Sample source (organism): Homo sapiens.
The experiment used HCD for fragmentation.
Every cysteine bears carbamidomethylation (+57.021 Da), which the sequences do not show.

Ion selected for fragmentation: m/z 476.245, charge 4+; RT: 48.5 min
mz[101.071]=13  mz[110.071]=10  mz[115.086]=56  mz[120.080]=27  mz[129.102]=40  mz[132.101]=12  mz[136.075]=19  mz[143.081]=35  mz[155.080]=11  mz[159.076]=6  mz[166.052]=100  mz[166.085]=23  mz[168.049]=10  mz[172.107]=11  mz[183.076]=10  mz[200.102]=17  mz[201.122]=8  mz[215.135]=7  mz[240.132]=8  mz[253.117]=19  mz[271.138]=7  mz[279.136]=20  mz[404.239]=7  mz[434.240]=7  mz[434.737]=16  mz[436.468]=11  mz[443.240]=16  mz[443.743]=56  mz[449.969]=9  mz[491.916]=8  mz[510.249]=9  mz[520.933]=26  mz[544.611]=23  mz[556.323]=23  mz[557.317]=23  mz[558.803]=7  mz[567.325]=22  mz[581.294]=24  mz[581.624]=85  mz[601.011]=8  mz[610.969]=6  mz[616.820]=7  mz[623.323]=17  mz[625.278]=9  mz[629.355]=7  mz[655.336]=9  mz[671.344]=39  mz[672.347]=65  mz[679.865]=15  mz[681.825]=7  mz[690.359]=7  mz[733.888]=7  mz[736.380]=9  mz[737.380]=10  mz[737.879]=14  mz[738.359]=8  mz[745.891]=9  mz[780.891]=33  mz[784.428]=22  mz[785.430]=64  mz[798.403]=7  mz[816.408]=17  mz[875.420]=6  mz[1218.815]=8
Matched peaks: 166.085 (y1 +F); 253.117 (y2 +S); 510.249 (y4 +EK); 625.278 (y5 +D); 738.359 (y6 +L); 875.420 (y7 +H); 558.803 (y9^2 +KI); 623.323 (y10^2 +E); 679.865 (y11^2 +L); 737.380 (y12^2 +D); 491.916 (y12^3); 780.891 (y13^2 +S); 520.933 (y13^3); 816.408 (y14^2 +A); 544.611 (y14^3); 610.969 (y16^3 +AQ); 143.081 (b2 +AA); 271.138 (b3 +Q); 671.344 (y11-NH3^2); 115.086 (a2); 101.071 (Imm-Q); 110.071 (Imm-H); 120.080 (Imm-F); 737.879 (y12^2+i)
Interpretation: AAQASDLEKIHLDEKSF 99%
Elemental formula: C83H132N22O29
From protein: Transaldolase (TALDO1, P37837)
Residues: 278-294
Organism: Homo sapiens
Observed mass: 1900.951 Da
Residues the ladder does not order: K9-I10, E14-K15